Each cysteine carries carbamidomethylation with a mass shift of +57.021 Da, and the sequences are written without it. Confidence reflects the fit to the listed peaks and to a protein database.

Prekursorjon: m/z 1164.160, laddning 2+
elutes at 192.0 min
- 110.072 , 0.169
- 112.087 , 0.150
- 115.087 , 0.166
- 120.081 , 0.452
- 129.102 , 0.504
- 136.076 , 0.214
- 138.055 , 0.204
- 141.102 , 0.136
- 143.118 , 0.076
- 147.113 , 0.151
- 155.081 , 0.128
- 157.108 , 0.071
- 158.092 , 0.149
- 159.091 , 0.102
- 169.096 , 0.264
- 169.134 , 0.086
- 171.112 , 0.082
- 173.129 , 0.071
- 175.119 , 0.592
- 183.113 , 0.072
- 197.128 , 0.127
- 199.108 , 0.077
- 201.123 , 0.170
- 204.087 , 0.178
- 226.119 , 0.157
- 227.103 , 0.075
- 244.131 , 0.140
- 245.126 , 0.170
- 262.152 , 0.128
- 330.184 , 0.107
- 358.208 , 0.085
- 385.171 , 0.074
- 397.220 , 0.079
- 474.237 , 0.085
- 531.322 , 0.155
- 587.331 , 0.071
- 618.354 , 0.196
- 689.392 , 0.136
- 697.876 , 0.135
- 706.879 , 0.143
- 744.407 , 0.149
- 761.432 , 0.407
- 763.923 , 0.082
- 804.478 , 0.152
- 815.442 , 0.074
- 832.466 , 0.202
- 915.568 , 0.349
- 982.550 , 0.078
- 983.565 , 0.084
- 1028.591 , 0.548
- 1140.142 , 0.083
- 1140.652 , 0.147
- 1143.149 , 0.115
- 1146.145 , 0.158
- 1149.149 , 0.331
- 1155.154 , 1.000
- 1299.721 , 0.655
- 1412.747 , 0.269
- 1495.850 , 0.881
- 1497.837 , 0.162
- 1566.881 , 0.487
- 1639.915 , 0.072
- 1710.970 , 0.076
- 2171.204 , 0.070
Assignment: LSFSGLRAPVPASELLASGVLSR
Conf.: 90%
PTMs: none
Chemical formula: C104H175N29O31
Monoisotopic mass: 2326.3009 Da
Matched intensity: 71%
Source protein: Plectin (PLEC, Q15149)
Protein positions: 3440-3462
Observed mass: 2326.305 Da
Residues whose order the peaks leave open: L1-S2, F3-R7, P9-V10, P11-E14, G19-L21
Peak annotations: 1155.15 [p-H2O^2], 1495.85 [y15], 1299.72 [y13], 175.12 [y1], 1028.59 [b10], 1566.88 [y16], 120.08 [imm F], 761.43 [b7], 915.57 [y9], 1412.75 [b14], 169.10 [int(AP)], 832.47 [b8], 618.35 [y6], 245.13 [y2-NH3], 201.12 [b2], 226.12 [int(SGV-H2O)], 531.32 [y5], 112.09 [imm R-NH3], 158.09 [y1-NH3], 744.41 [b7-NH3], 706.88 [b14^2], 244.13 [int(SGV)], 141.10 [int(AP-CO)], 689.39 [y7], 697.88 [b14-H2O^2], 262.15 [y2], 197.13 [int(PV)], 330.18 [b3-H2O], 169.13 [int(PV-CO)], 358.21 [y3-NH3], 474.24 [b5-H2O], 171.11 [int(GL)], 143.12 [int(GL-CO)], 385.17 [int(PASE)], 815.44 [b8-NH3], 183.11 [b2-H2O], 173.13 [a2], 157.11 [y1-H2O]

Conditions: This one is from Homo sapiens. Experimental condition: material: peripheral blood mononuclear cells; treatment: inflammatory stimulation; extract: nuclear proteins; method: Q Exactive LC-MS/MS. For digestion, trypsin was used. Fragmented using HCD.